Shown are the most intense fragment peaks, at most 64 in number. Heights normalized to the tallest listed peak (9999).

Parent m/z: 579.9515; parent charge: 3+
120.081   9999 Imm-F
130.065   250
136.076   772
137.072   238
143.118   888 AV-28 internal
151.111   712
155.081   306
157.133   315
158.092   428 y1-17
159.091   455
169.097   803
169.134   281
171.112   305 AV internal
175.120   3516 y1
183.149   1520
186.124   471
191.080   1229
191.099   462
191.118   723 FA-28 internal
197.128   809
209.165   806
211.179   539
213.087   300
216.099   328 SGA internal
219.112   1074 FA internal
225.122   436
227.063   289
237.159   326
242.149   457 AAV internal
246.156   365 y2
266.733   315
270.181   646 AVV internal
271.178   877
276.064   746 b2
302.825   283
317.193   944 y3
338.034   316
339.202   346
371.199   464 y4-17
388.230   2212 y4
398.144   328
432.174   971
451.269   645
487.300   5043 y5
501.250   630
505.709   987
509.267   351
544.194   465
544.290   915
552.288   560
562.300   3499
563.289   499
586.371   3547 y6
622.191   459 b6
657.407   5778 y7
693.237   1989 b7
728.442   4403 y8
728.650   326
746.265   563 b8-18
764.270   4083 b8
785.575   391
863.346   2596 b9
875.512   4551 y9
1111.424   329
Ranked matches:
- C[Carbamidomethyl]DMSGAAAVFAAVVAAAR	confident, 99%
Mods: carbamidomethylation on C1
Chemical formula: C73H120N22O23S2
Precursor mass error: -0.7 ppm
Share of listed intensity explained: 70%
Backbone bonds with an ion: 13 of 17
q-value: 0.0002
From protein: Probable cytosol aminopeptidase (pepA, A0ABY3Z7W7)
Measured neutral mass: 1736.833 Da
Residues the ladder does not order: C1-D2, M3-A6

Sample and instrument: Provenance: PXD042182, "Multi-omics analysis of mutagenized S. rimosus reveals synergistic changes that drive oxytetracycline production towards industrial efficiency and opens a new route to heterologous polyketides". organism=Streptomyces rimosus subsp. rimosus. Experimental condition: material: cells. The digest was prepared with trypsin. The mass spectrometer used for acquisition was Q Exactive HF. The peak lists were processed by MaxQuant, which moves fragments of known charge to their 1+ m/z.